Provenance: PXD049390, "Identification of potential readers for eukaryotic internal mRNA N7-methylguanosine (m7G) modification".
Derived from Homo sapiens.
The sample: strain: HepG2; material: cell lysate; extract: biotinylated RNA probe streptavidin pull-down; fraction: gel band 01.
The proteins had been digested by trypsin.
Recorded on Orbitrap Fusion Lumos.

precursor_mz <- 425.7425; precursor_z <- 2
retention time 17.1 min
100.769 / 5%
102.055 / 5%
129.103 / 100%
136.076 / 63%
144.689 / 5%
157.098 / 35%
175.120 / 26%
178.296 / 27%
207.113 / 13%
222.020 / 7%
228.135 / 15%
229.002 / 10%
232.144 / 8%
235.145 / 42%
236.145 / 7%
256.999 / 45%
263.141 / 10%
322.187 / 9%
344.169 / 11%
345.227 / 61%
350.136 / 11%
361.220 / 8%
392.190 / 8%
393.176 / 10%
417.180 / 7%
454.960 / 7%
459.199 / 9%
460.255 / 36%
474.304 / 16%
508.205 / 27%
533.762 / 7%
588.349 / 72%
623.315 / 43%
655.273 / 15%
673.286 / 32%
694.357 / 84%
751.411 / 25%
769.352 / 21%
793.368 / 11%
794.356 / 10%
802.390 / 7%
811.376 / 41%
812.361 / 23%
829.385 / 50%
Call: VYNLVSR [98%]
PTMs: none
Formula: C38H63N11O11
Precursor error: -0.5 ppm
Cleavages seen: 5 of 6
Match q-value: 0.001
Protein match: Zinc finger protein 106 (ZNF106, Q9H2Y7)
Protein positions: 1555-1561
Neutral mass: 849.470 Da
Peak identities:
- imm(Y), 136.076
- y1, 175.120
- a2, 235.145
- b2, 263.141
- y3, 361.220
- y4, 474.304
- y5, 588.349
- y6, 751.411
Likely interfering peptide: GVAYDLGR, 2+, precursor 425.72. Ions: b2 157.098, b3 228.135, y3 345.227, y4 460.255, y5 623.315, y6 694.357